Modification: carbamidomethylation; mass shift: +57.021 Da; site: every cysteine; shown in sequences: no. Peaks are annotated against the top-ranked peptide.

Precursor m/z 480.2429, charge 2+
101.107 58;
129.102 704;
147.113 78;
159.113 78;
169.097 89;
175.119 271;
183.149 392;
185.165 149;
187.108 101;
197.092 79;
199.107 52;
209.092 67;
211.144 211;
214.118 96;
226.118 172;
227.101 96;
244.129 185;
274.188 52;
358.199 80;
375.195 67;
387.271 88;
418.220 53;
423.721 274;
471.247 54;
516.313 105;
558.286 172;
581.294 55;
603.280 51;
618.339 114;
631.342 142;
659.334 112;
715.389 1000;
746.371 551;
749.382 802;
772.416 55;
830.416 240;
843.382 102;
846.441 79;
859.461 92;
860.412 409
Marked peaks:
m/z 175.119: y1
m/z 197.092: b2-NH3
m/z 214.118: b2
m/z 274.188: y2
m/z 387.271: y3
m/z 516.313: y4
m/z 631.342: y5
m/z 746.371: y6
m/z 843.382: y7-NH3
m/z 860.412: y7
Shortlist: {"VNDDELVR": "99%"}
Elemental formula: C39H66N12O16 | Explained intensity: 25% | Backbone bonds with an ion: 7 of 7

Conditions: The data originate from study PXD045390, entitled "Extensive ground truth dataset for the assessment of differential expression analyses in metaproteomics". Digest: trypsin. MS instrument: Orbitrap Exploris 480 | fragmentation: HCD.